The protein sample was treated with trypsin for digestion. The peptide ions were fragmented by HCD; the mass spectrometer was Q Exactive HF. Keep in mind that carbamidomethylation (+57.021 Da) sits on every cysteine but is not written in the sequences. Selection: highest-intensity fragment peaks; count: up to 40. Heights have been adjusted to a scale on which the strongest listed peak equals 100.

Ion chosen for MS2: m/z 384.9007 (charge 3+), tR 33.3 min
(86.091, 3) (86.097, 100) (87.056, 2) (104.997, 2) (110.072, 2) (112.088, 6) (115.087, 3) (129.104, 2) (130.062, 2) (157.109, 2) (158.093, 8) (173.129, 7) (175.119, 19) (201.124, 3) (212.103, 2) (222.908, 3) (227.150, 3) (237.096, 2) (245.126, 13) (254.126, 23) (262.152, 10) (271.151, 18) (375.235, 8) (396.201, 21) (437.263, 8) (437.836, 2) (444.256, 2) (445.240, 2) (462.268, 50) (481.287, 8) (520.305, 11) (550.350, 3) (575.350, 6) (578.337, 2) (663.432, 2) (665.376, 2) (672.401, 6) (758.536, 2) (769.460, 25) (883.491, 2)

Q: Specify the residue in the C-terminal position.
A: R (arginine).

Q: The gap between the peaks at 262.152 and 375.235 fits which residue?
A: The difference is 113.083, which corresponds to leucine or isoleucine (L/I), residue mass 113.084.

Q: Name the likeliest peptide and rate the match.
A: INRPPISLSR
Confidence: confident, 99%

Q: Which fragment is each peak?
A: 86.097: Imm-L/I; 87.056: Imm-N; 112.088: Imm-R-17; 157.109: y1-18; 158.093: y1-17; 173.129: IS-28 internal; 175.119: y1; 201.124: IS internal; 245.126: y2-17; 262.152: y2; 271.151: NR internal; 375.235: y3; 437.263: b8-18^2; 444.256: y4-18; 445.240: y4-17; 462.268: y4; 481.287: b4; 520.305: y9^2; 550.350: a5; 575.350: y5; 578.337: b5; 672.401: y6; 769.460: y7

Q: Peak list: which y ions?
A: y1, y2, y3, y4, y5, y6, y7 and y9.

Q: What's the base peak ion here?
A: m/z 86.097 is labelled Imm-L/I, which refers to the immonium ion of leucine or isoleucine.